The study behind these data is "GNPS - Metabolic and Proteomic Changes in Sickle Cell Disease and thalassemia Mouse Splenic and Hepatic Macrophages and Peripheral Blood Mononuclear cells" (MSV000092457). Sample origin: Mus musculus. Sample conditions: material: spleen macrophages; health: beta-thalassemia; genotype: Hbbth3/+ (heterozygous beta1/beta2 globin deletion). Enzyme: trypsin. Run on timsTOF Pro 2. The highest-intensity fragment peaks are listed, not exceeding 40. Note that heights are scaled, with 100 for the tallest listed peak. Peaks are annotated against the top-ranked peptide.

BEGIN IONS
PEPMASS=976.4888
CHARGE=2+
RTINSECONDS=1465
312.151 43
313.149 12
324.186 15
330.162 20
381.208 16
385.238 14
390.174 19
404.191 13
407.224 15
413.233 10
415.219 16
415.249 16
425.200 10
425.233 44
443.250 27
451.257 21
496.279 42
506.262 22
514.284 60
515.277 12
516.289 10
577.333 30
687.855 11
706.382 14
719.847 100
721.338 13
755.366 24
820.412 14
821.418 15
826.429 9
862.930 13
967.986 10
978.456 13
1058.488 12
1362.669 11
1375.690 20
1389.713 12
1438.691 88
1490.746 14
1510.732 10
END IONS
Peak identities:
381.208  y3
577.333  y5
506.262  y9++
1438.691  y14
719.847  y14++
755.366  y15++
330.162  b3
443.250  b4
514.284  b5
826.429  b9
312.151  b3-H2O
425.233  b4-H2O
496.279  b5-H2O
967.986  precursor-NH3++
313.149  internal-PGAS
Putative peptide: EVTLAPGASDSVTM(ox)PVAYK - 90%
Calculated monoisotopic mass: 1950.9608 Da; Cleavages seen: 7 of 18; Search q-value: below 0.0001; Residues whose order the peaks leave open: E1-T3, P6-S9, S11-M14, P15-V16, A17-K19